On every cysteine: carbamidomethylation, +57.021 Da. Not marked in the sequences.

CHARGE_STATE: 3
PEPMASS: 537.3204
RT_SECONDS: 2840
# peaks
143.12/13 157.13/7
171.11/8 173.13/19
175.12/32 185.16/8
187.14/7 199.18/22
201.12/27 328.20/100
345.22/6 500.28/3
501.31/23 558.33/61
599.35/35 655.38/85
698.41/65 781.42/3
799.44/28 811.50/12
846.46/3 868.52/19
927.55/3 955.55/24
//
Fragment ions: y1 +R = 175.12, y3 +LG = 345.22, y5 +GV = 501.31, y6 +G = 558.33, y7 +P = 655.38, y7++ = 328.20, y9 +GS = 799.44, b4 = 500.28, b5 +V = 599.35, b6 +V = 698.41, b7 +L = 811.50, b8 +G = 868.52, b9 +S = 955.55, y9-H2O = 781.42, a9 = 927.55, LG-CO internal = 143.12, LG internal = 171.11
Best hit: IRTEVVLGSPGGVLGR, 99%
Mods: none
Elemental formula: C70H124N22O21
Calculated monoisotopic mass: 1608.9311 Da
Error: +5.1 ppm
Matched intensity: 85%
Backbone bonds with an ion: 10 of 15
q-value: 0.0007

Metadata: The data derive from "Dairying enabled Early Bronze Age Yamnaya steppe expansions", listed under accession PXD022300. Recorded for this sample: organism: Homo sapiens; material: dental calculus (ancient). Protease for the digest: trypsin. What were the spectra measured on? Q Exactive HF.